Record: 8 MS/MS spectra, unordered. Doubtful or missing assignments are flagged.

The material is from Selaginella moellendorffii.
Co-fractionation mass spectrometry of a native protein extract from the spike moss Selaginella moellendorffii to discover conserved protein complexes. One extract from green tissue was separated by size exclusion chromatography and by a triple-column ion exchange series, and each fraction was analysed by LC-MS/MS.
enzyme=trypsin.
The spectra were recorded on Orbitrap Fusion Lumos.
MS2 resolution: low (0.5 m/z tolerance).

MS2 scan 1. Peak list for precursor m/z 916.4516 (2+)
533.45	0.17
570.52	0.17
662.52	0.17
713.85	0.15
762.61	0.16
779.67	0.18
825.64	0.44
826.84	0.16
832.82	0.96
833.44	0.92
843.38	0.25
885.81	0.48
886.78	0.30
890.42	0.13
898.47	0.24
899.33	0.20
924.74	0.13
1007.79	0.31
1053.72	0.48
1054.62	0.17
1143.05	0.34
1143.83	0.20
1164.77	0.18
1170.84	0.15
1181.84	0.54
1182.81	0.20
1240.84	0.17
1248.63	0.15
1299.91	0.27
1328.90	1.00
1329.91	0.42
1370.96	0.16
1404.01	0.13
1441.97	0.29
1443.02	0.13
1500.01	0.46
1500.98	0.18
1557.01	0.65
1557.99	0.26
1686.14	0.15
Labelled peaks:
533.45,y(4)
662.52,y(5)
762.61,b(6)-NH3
779.67,b(6)
825.64,y(6)
826.84,y(6) iso1
843.38,y(13)^2+
924.74,y(7)
1007.79,b(8)
1053.72,y(8)
1054.62,y(8) iso1
1164.77,y(9)-NH3
1170.84,b(9)
1181.84,y(9)
1182.81,y(9) iso1
1299.91,b(10)
1328.90,y(10)
1329.91,y(10) iso1
1370.96,b(11)
1441.97,y(11)
1443.02,y(11) iso1
1500.01,b(12)
1500.98,b(12) iso1
1557.01,y(12)
1557.99,y(12) iso1
1686.14,b(13)
Rank 1: FKDIFQEVYEAEWK
Match probability: 99%
Explained intensity: 63%; Backbone bonds with an ion: 13 of 13

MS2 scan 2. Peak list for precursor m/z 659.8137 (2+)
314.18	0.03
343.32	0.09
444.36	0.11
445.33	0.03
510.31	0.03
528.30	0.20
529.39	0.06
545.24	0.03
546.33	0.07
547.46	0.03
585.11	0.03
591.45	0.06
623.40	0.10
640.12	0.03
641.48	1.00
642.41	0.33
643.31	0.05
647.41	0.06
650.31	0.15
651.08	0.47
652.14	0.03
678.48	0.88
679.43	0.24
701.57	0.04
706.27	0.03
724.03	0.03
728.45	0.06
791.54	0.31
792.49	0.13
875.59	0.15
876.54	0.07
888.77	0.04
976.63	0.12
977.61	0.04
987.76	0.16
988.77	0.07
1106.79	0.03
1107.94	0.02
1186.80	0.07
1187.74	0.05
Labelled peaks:
314.18,b(3)-H2O
343.32,y(3)
444.36,y(4)
445.33,y(4) iso1
510.31,b(5)-H2O
528.30,b(5)
529.39,b(5) iso1
591.45,y(5)
623.40,b(6)-H2O
641.48,b(6)
642.41,b(6) iso1
651.08,parent-H2O^2+
678.48,y(6)
679.43,y(6) iso1
728.45,b(7)
791.54,y(7)
792.49,y(7) iso1
875.59,b(8)
876.54,b(8) iso1
976.63,b(9)
977.61,b(9) iso1
987.76,y(9)
988.77,y(9) iso1
Rank 1: DSEPVLSM[Oxidation]TPLN
Match probability: 99%
Explained intensity: 86%; Backbone bonds with an ion: 6 of 11

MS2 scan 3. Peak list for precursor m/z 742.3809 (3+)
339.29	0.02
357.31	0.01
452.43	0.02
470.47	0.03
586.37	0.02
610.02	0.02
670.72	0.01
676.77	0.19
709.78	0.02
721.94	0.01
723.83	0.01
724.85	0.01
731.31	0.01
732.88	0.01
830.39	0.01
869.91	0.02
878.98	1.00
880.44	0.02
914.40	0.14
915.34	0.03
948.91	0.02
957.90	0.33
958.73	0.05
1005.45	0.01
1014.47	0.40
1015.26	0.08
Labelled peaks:
452.43,b(5)-H2O
470.47,b(5)
610.02,y(17)^3+
676.77,y(19)^3+
914.40,y(17)^2+
957.90,y(18)^2+
1014.47,y(19)^2+
Rank 1: VVISAPSEDAPMFVVGVNHEK
Match probability: 90%
Explained intensity: 45%; Backbone bonds with an ion: 4 of 20

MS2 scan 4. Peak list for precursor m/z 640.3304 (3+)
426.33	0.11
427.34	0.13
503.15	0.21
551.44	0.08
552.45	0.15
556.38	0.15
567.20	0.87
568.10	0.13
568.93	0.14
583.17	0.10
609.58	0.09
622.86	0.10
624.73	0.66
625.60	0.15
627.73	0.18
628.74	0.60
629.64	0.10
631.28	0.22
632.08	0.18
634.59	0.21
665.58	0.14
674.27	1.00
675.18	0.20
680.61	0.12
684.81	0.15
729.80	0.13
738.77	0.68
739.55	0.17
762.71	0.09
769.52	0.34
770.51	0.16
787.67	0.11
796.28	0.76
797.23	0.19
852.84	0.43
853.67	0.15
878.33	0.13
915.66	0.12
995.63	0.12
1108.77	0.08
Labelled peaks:
551.44,y(4)
567.20,y(9)^2+
568.93,y(14)^3+
624.73,y(10)^2+
634.59,parent-H2O^3+
674.27,y(11)^2+
680.61,y(5)
684.81,b(12)^2+
738.77,y(12)^2+
796.28,y(13)^2+
852.84,y(14)^2+
Rank 1: QSLDEVDPELLETFRK
Match probability: 99%
Explained intensity: 52%; Backbone bonds with an ion: 8 of 15

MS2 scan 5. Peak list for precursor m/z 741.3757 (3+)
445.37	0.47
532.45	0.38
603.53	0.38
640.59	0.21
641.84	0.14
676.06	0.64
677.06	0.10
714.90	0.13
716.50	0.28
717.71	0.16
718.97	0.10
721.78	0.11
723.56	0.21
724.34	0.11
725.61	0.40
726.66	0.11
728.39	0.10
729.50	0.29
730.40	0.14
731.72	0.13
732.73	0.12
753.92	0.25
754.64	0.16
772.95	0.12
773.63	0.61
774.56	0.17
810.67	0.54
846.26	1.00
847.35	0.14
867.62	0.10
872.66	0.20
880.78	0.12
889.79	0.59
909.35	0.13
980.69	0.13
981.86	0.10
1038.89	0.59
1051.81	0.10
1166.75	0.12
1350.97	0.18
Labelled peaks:
445.37,y(4)
532.45,y(5)
603.53,y(6)
640.59,b(12)^2+
676.06,b(13)^2+
716.50,y(7)
725.61,b(14)^2+
753.92,b(15)^2+
773.63,y(8)
774.56,y(8) iso1
810.67,b(16)^2+
846.26,b(17)^2+
867.62,b(8)
872.66,y(9)
880.78,b(18)-H2O^2+
889.79,b(18)^2+
980.69,b(9)
981.86,b(9) iso1
1038.89,b(21)^2+
1166.75,b(11)
Rank 1: SGETEDTFIADLAVGLASGQIK
Match probability: 90%
Explained intensity: 73%; Backbone bonds with an ion: 11 of 21

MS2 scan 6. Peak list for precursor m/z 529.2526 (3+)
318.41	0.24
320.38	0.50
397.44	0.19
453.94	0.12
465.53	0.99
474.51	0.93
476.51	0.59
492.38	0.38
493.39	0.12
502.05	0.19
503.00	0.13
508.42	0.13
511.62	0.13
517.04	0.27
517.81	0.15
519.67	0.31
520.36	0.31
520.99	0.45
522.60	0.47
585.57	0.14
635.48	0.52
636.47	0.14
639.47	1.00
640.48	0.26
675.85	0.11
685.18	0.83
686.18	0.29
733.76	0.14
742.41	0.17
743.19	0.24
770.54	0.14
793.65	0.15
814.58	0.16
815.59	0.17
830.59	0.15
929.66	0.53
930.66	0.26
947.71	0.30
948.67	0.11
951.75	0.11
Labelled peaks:
318.41,y(5)^2+
320.38,b(6)^2+ or y(2)-H2O
397.44,y(7)^2+ or b(8)^2+
474.51,y(9)^2+
476.51,b(10)^2+
492.38,b(5)
493.39,b(5) iso1
635.48,y(5)
636.47,y(5) iso1
639.47,b(6)
640.48,b(6) iso1
793.65,y(7) or b(8)
947.71,y(9)
948.67,y(9) iso1
951.75,b(10)
Rank 1: HGPSLM[Oxidation]PGGTPEAYR
Match probability: 90%
Explained intensity: 44%; Backbone bonds with an ion: 3 of 14

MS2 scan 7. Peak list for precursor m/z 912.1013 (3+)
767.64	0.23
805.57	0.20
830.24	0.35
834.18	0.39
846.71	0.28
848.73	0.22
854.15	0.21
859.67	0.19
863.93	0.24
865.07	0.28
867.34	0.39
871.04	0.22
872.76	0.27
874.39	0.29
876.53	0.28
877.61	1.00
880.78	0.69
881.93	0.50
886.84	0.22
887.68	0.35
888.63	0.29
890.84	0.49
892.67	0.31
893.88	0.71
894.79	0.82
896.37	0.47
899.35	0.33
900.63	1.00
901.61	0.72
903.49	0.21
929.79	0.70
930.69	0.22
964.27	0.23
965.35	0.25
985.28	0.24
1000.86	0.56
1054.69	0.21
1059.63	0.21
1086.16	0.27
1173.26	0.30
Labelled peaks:
830.24,y(18)^2+
871.04,b(22)-H2O^2+
929.79,y(21)^2+
1000.86,y(23)^2+
Rank 1: DTSSSSAVAAGAAGAAAGSNGPSTSKPAETR
Match probability: 60%
Close rivals: another sequence or form (confidence 40%)

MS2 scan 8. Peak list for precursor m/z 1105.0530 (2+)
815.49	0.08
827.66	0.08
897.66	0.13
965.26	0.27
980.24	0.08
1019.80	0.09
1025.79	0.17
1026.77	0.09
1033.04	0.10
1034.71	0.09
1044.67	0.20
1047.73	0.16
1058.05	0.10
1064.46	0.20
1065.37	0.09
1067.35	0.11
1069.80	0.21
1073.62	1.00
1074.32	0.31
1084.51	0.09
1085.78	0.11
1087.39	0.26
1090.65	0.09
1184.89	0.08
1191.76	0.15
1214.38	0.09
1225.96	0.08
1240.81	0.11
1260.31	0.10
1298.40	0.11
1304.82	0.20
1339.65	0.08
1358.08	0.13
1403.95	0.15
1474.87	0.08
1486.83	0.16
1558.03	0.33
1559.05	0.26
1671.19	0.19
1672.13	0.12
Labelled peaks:
897.66,y(7)
1025.79,y(9)
1026.77,y(9) iso1
1184.89,b(12)
1225.96,y(11)-H2O
1339.65,y(12)-H2O
1358.08,y(12)
1486.83,y(13)
1558.03,y(14)
1559.05,y(14) iso1
1671.19,y(15)
1672.13,y(15) iso1
Rank 1: VSGPVVIAENM[Oxidation]AGAAM[Oxidation]YELVR
Match probability: 90%
Explained intensity: 28%; Backbone bonds with an ion: 6 of 20